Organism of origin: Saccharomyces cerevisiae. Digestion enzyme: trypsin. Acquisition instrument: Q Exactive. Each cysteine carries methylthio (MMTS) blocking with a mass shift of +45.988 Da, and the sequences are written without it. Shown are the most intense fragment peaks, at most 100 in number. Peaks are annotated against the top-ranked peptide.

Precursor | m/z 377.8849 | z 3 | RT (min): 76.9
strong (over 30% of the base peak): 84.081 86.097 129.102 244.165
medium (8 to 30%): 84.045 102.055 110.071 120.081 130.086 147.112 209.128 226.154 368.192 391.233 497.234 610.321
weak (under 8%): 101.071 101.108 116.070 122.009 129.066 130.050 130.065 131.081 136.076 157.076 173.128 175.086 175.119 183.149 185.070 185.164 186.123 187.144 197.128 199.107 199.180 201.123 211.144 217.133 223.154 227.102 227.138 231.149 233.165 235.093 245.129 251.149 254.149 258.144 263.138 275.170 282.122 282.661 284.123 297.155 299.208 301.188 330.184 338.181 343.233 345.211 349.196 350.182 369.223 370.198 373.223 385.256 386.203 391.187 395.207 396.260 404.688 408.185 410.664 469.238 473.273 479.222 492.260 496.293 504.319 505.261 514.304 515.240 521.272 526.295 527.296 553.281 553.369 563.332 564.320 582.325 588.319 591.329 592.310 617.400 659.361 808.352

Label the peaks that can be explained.
y1 147.112, y2 244.165, y3 391.233, y4 504.319, y5 617.400, b4 386.203, b5 515.240, y1-H2O 129.102, y1-NH3 130.086, y2-H2O 226.154, y2-NH3 227.138, y3-H2O 373.223, b3-H2O 297.155, b4-H2O 368.192, b5-H2O 497.234, b6-H2O 610.321, a1 102.055, int GK 186.123, int FP-CO 217.133, int FP 245.129, imm E-H2O 84.045, imm K-NH3 84.081, imm L/I 86.097, imm K 101.108, imm F 120.081

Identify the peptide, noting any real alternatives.
EGKAEILFPK
Confidence: confident, 99%
Probably mixed in: ASIHLHCPEGATPK, charge 4, m/z 377.44; its peaks: y3 345.211, y5 473.273, b6 659.361, b7 808.352